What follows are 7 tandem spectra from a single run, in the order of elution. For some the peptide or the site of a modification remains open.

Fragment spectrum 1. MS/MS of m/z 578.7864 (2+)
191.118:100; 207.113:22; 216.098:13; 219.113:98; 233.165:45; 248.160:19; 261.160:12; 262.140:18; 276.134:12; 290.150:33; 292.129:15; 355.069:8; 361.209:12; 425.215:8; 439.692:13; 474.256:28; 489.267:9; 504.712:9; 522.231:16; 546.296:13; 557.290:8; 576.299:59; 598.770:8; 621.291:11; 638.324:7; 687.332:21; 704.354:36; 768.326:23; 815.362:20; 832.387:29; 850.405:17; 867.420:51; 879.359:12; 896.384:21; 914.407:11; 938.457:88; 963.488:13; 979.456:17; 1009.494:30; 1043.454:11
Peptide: FAAYQSQVDK (prob. 99%)
Mass error: +1.9 ppm
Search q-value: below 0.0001
Organism: Chlorobaculum tepidum
Neutral mass: 1155.558 Da
Order not shown by the fragments: D9-K10
Ion assignments:
191.118 → a2
216.098 → internal QS
219.113 → b2
262.140 → y2
290.150 → b3
292.129 → internal YQ
361.209 → y3
489.267 → y4
576.299 → y5
687.332 → y6-NH3
704.354 → y6
867.420 → y7
938.457 → y8
1009.494 → y9
Likely co-fragmented peptide: IFQM(ox)M(ox)PETK/2 at m/z 578.77, with y2 248.160, b2 261.160, y4 474.256, y5 621.291, y6 768.326, y7 896.384, y8 1043.454

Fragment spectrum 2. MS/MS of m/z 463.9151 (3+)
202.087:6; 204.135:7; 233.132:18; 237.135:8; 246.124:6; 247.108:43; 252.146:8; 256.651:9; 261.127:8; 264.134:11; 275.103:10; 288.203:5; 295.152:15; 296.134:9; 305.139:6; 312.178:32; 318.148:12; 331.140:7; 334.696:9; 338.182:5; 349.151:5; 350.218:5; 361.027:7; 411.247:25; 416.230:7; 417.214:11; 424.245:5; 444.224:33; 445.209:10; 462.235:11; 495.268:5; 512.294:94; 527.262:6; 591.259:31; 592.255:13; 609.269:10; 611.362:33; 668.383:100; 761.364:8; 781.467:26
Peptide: QYGLM(ox)IGVTVHR (prob. 99%)
Mass error: +0.0 ppm
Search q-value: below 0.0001
Organism: Chlorobaculum tepidum
Neutral mass: 1388.723 Da
Order not shown by the fragments: Q1-G3, H11-R12
Ion assignments:
233.132 → internal LM(ox)-CO
237.135 → internal VH
256.651 → y4++
261.127 → internal LM(ox)
264.134 → a2
275.103 → b2-NH3
295.152 → y2-NH3
312.178 → y2
318.148 → internal GLM(ox)
331.140 → b3-H2O
334.696 → y6++
338.182 → internal TVH
349.151 → b3
411.247 → y3
417.214 → internal M(ox)IGV
444.224 → b4-H2O
445.209 → b4-NH3
462.235 → b4
495.268 → y4-NH3
512.294 → y4
591.259 → b5-H2O
609.269 → b5
611.362 → y5
668.383 → y6
761.364 → b7-H2O
781.467 → y7

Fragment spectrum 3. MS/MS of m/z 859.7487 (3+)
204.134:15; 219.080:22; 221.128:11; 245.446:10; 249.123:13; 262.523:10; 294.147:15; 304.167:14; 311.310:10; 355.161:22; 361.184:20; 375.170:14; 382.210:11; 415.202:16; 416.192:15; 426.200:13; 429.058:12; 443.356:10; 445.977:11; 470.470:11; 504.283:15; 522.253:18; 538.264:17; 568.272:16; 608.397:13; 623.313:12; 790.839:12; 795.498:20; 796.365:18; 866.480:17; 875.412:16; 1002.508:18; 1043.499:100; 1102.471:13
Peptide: FGVSAAPAVM(ox)AGAVM(ox)AAPAGEAAAAEEK (prob. 60%)
Neutral mass: 2576.224 Da
Ion assignments:
304.167 → b3
355.161 → internal PAGE
375.170 → internal VM(ox)AG
415.202 → internal PAVM(ox)
426.200 → internal PAGEA
522.253 → y11++
875.412 → y9
1043.499 → y11

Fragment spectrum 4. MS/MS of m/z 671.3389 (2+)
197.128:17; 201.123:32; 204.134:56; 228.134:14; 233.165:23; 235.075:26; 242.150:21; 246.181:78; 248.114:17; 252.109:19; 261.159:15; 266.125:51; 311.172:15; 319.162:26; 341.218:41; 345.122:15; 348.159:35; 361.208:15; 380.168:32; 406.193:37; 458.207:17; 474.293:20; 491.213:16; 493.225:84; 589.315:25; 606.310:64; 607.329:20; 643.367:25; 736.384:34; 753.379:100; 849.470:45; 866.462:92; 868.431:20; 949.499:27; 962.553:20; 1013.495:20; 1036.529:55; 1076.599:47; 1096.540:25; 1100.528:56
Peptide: GALSM(ox)LFLSSDGK (prob. 99%)
Mass error: -1.0 ppm
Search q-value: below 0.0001
Organism: Chlorobaculum tepidum
Neutral mass: 1340.663 Da
Order not shown by the fragments: G1-L3, G12-K13
Ion assignments:
201.123 → internal LS
204.134 → y2
233.165 → internal LF-CO
235.075 → internal SM(ox)
242.150 → b3
261.159 → internal LF
311.172 → b4-H2O
319.162 → y3
348.159 → internal LSM(ox)
406.193 → y4
458.207 → b5-H2O
493.225 → y5
606.310 → y6
753.379 → y7
866.462 → y8
949.499 → y9-CH4SO
1013.495 → y9
1036.529 → y10-CH4SO
1100.528 → y10

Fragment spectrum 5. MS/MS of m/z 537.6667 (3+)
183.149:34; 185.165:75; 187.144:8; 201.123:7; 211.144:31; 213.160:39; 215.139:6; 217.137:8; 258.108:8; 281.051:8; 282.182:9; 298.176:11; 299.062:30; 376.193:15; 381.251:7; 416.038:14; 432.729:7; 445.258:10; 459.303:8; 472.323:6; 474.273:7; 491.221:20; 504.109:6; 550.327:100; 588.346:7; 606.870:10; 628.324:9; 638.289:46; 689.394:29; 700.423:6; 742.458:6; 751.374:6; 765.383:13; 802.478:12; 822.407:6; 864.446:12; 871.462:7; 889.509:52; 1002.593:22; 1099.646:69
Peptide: LVVSIPLSITEVGKR (prob. 99%)
Mass error: +1.0 ppm
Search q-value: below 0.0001
Organism: Chlorobaculum tepidum
Neutral mass: 1609.978 Da
Order not shown by the fragments: L1-V2, V3-S4, V12-R15
Ion assignments:
183.149 → internal IP-CO
185.165 → a2
187.144 → internal IT-CO
201.123 → internal SI
211.144 → internal IP
213.160 → b2
215.139 → internal IT
298.176 → internal SIP
381.251 → b4-H2O
445.258 → y8++
459.303 → y4
550.327 → y10++
588.346 → y5
606.870 → y11++
689.394 → y6
802.478 → y7
889.509 → y8
1002.593 → y9
1099.646 → y10
Likely co-fragmented peptide: MLQEAVDALFDNSR/3 at m/z 536.93, with y3 376.193, y4 491.221, y5 638.289, y6 751.374, y7 822.407

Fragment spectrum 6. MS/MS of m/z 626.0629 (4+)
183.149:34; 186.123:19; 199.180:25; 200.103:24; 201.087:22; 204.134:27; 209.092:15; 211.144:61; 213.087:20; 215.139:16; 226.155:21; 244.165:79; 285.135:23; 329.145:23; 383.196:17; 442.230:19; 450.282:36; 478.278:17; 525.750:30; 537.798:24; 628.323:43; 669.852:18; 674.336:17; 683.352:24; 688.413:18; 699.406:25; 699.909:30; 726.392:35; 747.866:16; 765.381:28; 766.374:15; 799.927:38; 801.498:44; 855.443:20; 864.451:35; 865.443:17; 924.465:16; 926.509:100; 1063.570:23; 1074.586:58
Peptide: AGAEIANM(ox)EFIQFHPTSLFHPK (prob. 90%)
Mass error: +0.6 ppm
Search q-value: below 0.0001
Organism: Chlorobaculum tepidum
Neutral mass: 2500.222 Da
Order not shown by the fragments: A1-A3, A6-M8, Q12-F13, P15-H20, P21-K22
Ion assignments:
200.103 → b3
226.155 → y2-H2O
244.165 → y2
329.145 → b4
442.230 → b5
669.852 → y11++
683.352 → internal PTSLFH
726.392 → y12++
799.927 → y13++
855.443 → y14-H2O++
864.451 → y14++
926.509 → y8
1063.570 → y9

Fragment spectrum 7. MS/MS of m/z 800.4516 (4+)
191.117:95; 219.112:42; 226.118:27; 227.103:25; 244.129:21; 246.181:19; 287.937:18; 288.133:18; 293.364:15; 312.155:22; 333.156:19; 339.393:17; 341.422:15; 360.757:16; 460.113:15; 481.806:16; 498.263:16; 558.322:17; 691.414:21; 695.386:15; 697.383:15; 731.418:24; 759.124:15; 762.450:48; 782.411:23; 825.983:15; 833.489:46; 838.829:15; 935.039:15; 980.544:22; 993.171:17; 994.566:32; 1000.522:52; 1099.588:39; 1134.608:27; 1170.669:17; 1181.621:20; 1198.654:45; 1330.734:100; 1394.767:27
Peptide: AFSVGLRPGDVVISVDKKPVDSVAAFNAIVK (prob. 90%)
Mass error: -1.2 ppm
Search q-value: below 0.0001
Organism: Chlorobaculum tepidum
Neutral mass: 3197.777 Da
Order not shown by the fragments: A1-F2, S3-R7, P8-D10, I13-K18, P19-V20, D21-V23, F26-I29, V30-K31
Ion assignments:
191.117 → a2
219.112 → b2
244.129 → internal DK
246.181 → y2
288.133 → b3-H2O
312.155 → internal PVD
333.156 → internal AFN
691.414 → y6
731.418 → b7
762.450 → y7
833.489 → y8
935.039 → b18++
1000.522 → b10
1099.588 → b11
1134.608 → y11
1170.669 → a12
1181.621 → b12-NH3
1198.654 → b12
1330.734 → y13

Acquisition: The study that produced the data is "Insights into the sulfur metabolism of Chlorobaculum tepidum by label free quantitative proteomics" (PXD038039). Organism of origin: Chlorobaculum tepidum TLS. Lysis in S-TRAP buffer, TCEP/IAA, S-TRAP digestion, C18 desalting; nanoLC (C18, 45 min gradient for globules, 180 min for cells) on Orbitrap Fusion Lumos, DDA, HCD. Sample conditions: material: whole cell lysate; time: 20 hours post incubation. The enzyme used for digestion was trypsin. Tandem mass spectra were obtained by HCD.